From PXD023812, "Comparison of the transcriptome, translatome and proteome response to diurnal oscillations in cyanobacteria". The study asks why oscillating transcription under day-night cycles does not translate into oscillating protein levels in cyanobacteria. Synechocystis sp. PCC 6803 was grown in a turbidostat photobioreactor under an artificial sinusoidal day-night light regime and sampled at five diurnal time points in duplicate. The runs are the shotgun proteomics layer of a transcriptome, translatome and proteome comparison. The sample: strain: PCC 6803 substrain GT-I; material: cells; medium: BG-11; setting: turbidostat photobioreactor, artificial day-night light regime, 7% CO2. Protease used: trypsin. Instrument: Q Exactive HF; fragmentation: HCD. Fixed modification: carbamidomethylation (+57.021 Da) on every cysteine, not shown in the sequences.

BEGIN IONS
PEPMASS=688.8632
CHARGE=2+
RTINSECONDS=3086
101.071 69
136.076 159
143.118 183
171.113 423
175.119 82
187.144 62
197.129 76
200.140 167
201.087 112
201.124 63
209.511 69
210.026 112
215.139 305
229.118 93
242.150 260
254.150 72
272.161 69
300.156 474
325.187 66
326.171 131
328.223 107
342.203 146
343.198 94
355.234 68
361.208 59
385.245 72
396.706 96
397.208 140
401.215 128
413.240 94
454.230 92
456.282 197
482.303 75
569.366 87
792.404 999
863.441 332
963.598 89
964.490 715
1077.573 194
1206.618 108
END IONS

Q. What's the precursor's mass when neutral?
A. 1375.712 Da, where the mass equals 2 times (m/z − 1.00728).

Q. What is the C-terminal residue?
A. Arginine (R)

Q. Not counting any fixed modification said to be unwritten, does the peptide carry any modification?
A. No reportable modification.

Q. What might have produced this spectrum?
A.
1. VAEITAPFFPER (almost certain)

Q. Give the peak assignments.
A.
* 143.12 = a2
* 171.11 = b2
* 175.12 = y1
* 187.14 = int. IT-CO
* 197.13 = int. IT-H2O
* 201.09 = int. AE
* 215.14 = int. IT
* 272.16 = a3
* 300.16 = b3
* 385.25 = a4
* 396.71 = y6 2+
* 401.22 = y3
* 413.24 = b4
* 792.40 = y6
* 863.44 = y7
* 964.49 = y8
* 1077.57 = y9
* 1206.62 = y10

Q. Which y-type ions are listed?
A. y1, y3, y6, y7, y8, y9 and y10.

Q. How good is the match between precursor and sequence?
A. Theoretical m/z 688.8641; mass error -1.3 ppm.